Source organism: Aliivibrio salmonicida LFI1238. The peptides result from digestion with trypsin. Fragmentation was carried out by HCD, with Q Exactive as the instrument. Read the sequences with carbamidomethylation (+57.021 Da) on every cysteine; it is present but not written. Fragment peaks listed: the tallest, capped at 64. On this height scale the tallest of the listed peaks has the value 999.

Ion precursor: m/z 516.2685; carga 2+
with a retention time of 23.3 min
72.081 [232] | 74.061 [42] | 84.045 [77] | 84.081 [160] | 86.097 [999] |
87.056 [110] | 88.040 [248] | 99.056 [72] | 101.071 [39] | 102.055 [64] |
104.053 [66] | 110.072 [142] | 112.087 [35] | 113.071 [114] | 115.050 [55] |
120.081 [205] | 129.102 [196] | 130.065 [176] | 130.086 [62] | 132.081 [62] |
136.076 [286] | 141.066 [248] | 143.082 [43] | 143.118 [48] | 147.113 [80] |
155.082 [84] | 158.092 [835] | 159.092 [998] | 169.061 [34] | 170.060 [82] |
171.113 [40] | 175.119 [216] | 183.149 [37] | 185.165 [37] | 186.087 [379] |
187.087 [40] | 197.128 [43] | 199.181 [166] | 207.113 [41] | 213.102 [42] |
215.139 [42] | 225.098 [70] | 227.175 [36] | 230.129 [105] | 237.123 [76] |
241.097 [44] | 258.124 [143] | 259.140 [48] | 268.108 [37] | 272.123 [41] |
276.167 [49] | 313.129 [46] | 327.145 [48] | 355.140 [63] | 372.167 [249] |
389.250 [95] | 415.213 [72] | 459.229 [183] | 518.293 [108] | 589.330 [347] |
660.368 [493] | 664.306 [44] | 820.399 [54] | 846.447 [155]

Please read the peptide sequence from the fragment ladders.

The 2+ precursor at m/z 516.2685 corresponds to a neutral mass of 1030.522 Da.

We read the y series from the C-terminus, starting from water plus a proton (19.018):
y1 175.119: +156.101 = R
y2 276.167: +101.048 = T
y3 389.250: +113.083 = L/I
y4 518.293: +129.043 = E
y5 589.330: +71.037 = A
y6 660.368: +71.038 = A
y7 846.447: +186.079 = W
Beyond the last y ion, up to the whole peptide (MH+): 185.08 = a gap, perhaps A + N, or G + Q

The b-ion series, read from the N-terminus, with a start of 1.007 (one proton):
b2 186.087: +185.080 = a gap, perhaps A + N, or G + Q
b3 372.167: +186.080 = W

Together the steps give [185.080]WAAELTR, with each open stretch written as its mass. Read L as L or I.

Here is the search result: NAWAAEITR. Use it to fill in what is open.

185.080 = NA (calculated 185.080)
Whole peptide: calculated 1030.520 Da, measured 1030.522.

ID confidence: firm
Peak identities: {"immonium T": 74.061, "immonium E-H2O": 84.045, "immonium L/I": 86.097, "a1": 87.056, "immonium E": 102.055, "immonium R-NH3": 112.087, "int. AA": 143.082, "a2": 158.092, "immonium W": 159.092, "b2-NH3": 169.061, "y1": 175.119, "b2": 186.087, "int. IT-H2O": 197.128, "int. IT": 215.139, "int. AW-CO": 230.129, "int. AW": 258.124, "y2-NH3": 259.140, "int. AAE": 272.123, "y2": 276.167, "b3-NH3": 355.140, "b3": 372.167, "y3": 389.250, "y7-NH3++": 415.213, "y4": 518.293, "y5": 589.330, "y6": 660.368, "y7": 846.447}